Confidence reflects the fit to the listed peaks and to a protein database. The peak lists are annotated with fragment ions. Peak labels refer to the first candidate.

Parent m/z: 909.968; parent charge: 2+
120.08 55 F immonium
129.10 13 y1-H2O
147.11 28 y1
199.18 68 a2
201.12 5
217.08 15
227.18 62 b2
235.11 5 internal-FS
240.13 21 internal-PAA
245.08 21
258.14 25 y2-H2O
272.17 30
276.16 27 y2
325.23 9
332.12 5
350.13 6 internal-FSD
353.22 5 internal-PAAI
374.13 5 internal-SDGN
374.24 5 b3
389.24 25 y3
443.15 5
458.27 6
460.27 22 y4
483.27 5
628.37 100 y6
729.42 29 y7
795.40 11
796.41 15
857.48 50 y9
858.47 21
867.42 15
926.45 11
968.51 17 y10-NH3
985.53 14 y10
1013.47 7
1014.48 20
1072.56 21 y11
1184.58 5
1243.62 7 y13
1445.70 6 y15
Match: LLFSDGNSQGATPAAIEK
Est. probability: 0.99
Close rivals: none
Chemical formula: C79H127N21O28
Calculated mass: 1817.9159 Da
Explained intensity: 75%
Bonds covered: 12 of 17
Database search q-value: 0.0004
Source protein: Collagen alpha-1(VI) chain (COL6A1, P12109)
Protein positions: 940-957
Neutral mass: 1817.921 Da
Cleavage: one end was not made by the enzyme

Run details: The sample was taken from Homo sapiens. Sample conditions: material: brain tumor tissue; clinical group: meningioma. Proteins were subjected to digestion with trypsin. Tandem mass spectra were obtained on Q Exactive by means of HCD fragmentation.